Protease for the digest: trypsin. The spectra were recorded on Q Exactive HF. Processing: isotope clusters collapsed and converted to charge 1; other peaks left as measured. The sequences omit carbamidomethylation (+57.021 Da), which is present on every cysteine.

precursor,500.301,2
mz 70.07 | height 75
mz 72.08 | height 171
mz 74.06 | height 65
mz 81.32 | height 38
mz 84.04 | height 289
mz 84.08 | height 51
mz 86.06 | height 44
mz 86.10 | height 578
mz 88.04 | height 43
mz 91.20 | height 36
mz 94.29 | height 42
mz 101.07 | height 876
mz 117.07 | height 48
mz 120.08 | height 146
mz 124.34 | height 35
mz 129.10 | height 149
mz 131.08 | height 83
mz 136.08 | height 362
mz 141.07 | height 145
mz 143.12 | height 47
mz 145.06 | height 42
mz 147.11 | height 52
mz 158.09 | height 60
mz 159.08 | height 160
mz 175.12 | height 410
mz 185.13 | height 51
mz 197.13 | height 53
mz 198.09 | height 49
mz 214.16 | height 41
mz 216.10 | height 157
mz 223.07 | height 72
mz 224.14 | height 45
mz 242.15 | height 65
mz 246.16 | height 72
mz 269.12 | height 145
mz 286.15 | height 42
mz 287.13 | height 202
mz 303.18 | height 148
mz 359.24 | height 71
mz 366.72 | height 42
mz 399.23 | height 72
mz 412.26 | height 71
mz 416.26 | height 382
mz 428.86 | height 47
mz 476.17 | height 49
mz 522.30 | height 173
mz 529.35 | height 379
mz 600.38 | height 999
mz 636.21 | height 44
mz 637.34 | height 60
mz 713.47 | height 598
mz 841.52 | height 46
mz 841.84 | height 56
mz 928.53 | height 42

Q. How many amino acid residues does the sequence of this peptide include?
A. Residue count: 9.

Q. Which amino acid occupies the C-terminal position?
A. Arginine (R)

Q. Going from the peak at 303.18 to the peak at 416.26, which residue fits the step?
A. With a residue mass of 113.08, leucine or isoleucine (L/I) matches the gap of 113.08.

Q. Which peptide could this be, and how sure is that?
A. IATNALIQR, 99%

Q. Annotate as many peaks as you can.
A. Imm-T at 74.06; Imm-Q-NH3 at 84.04; Imm-L/I at 86.10; Imm-Q at 101.07; y1-NH3 at 158.09; y1 at 175.12; b2 at 185.13; int. ATN-H2O at 269.12; y2-NH3 at 286.15; int. ATN at 287.13; y2 at 303.18; y3-NH3 at 399.23; y3 at 416.26; y4 at 529.35; y5 at 600.38

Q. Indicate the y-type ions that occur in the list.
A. y1, y2, y3, y4 and y5.